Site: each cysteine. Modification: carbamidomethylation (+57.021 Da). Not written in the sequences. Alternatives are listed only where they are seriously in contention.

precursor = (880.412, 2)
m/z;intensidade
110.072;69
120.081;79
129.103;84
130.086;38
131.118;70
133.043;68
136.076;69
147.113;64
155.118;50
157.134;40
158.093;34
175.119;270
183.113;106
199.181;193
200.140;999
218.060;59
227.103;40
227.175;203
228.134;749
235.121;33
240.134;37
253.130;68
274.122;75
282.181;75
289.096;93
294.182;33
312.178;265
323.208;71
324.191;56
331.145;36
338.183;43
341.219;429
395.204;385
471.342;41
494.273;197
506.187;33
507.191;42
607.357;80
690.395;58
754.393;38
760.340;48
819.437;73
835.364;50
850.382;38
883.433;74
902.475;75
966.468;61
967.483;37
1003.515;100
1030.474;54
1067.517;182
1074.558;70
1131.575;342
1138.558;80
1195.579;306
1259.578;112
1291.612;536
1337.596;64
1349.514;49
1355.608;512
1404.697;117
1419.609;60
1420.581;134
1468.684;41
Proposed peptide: NLICGATM(ox)EM(ox)IVGYR (99%)
Formula: C73H122N20O24S3; Bonds covered: 11 of 14; Neutral mass: 1758.809 Da; Residues whose order the peaks leave open: N1-L2, G5-T7
Explained peaks:
133.043 → immonium C(cam)
136.076 → immonium Y
158.093 → y1-NH3
175.119 → y1
199.181 → internal-LI-CO
200.140 → a2
218.060 → internal-CG
227.175 → internal-LI
228.134 → b2
274.122 → internal-IC
289.096 → internal-CGA
323.208 → b3-H2O
324.191 → b3-NH3
331.145 → internal-ICG
338.183 → y2
341.219 → b3
395.204 → y3
494.273 → y4
607.357 → y5
690.395 → y6-CH4SO
754.393 → y6
819.437 → y7-CH4SO
883.433 → y7
966.468 → y8-CH4SO
1030.474 → y8
1067.517 → y9-CH4SO
1138.558 → y10-CH4SO
1195.579 → y11-CH4SO
1259.578 → y11
1355.608 → y12-CH4SO
1419.609 → y12

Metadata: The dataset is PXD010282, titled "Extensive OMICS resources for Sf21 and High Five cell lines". Species in the dataset: Spodoptera frugiperda and Trichoplusia ni. Sample details: strain: Sf21; material: cells; extract: tryptic peptides, high pH reversed-phase prefractionated; method: MaxQuant Andromeda peak list, HCD FTMS. The proteins were cleaved with trypsin. Note that fragments of known charge are reported as if singly charged.